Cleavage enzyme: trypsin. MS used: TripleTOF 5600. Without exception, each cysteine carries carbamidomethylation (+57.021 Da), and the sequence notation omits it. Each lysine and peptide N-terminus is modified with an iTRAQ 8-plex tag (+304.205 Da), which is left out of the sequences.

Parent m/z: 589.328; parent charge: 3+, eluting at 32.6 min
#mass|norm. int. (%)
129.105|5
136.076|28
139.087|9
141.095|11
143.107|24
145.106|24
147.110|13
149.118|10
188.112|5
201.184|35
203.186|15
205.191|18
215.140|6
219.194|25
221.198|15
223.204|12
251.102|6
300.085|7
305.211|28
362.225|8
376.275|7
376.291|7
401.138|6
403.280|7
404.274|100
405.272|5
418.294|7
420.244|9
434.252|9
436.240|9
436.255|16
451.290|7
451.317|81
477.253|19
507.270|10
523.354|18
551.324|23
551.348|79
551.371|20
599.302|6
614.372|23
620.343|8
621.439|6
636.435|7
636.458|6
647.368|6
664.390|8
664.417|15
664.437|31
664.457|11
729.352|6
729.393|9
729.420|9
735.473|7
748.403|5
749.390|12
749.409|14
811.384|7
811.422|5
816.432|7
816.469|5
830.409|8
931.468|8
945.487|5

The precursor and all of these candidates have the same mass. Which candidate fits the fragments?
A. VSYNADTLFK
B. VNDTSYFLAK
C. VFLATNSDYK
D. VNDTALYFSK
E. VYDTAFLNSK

Candidate C.

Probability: 99%
Marked peaks:
b1	404.274
y1	451.317
b2	551.348
b3	664.437
tag ion	305.211
Imm-Y	136.076
y2	614.372
a2	523.354
y6-H2O^2+	507.270
y3	729.420
y4	816.432
a3	636.435
a1	376.291
b4	735.473